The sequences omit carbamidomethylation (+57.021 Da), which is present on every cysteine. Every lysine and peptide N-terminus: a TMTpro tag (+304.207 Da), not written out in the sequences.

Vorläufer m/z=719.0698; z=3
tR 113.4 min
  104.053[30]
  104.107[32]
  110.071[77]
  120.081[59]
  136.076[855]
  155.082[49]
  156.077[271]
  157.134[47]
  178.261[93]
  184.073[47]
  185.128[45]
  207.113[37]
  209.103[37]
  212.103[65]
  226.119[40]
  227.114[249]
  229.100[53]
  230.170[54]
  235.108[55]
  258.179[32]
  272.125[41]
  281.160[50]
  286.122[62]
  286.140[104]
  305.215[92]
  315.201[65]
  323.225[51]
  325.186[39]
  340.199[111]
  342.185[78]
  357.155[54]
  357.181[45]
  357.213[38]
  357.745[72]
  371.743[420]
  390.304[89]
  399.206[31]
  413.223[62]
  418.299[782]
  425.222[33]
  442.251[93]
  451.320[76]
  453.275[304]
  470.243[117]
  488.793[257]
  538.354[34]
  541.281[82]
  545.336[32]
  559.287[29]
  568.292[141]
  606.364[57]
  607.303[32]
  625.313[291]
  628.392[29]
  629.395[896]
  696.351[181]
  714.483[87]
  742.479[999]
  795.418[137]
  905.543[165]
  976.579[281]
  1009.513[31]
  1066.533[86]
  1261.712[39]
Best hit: IPNIYAIGDVVAGPMLAH
Posterior probability: 0.99
Next best: none
Theoretical neutral mass: 2154.1832 Da
Explained intensity: 75%
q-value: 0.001
From protein: Dihydrolipoyl dehydrogenase, mitochondrial (Dld, O08749)
Protein positions: 347-364
Observed mass: 2154.188 Da
Peptide ends: one end was not made by the enzyme
Residues the ladder does not order: P2-N3, P14-M15
Fragment ions:
m/z 104.053: immonium M
m/z 110.071: immonium H
m/z 136.076: immonium Y
m/z 155.082: internal GP
m/z 156.077: y1
m/z 157.134: internal AI-CO
m/z 185.128: internal AI
m/z 207.113: internal YA-CO
m/z 209.103: y2-H2O
m/z 212.103: internal PN
m/z 226.119: internal AGP
m/z 227.114: y2
m/z 229.100: internal PM
m/z 235.108: internal YA
m/z 272.125: internal GDV
m/z 286.122: internal GPM
m/z 286.140: internal IGD
m/z 305.215: tag ion
m/z 325.186: internal PNI
m/z 340.199: y3
m/z 342.185: internal PML
m/z 390.304: a1
m/z 399.206: internal GPML
m/z 413.223: internal PMLA
m/z 418.299: b1
m/z 559.287: internal PNIYA
m/z 568.292: y5
m/z 625.313: y6
m/z 629.395: b3
m/z 696.351: y7
m/z 714.483: a4
m/z 742.479: b4
m/z 795.418: y8
m/z 905.543: b5
m/z 976.579: b6
m/z 1009.513: y10
m/z 1066.533: y11
m/z 1261.712: b9

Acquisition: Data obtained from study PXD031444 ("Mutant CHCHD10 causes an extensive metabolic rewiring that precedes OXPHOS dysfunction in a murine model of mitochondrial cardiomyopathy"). Sample source (organism): Mus musculus. Sample details: material: heart. Peptides were generated by digestion with trypsin. Instrument: Orbitrap Fusion Lumos, HCD.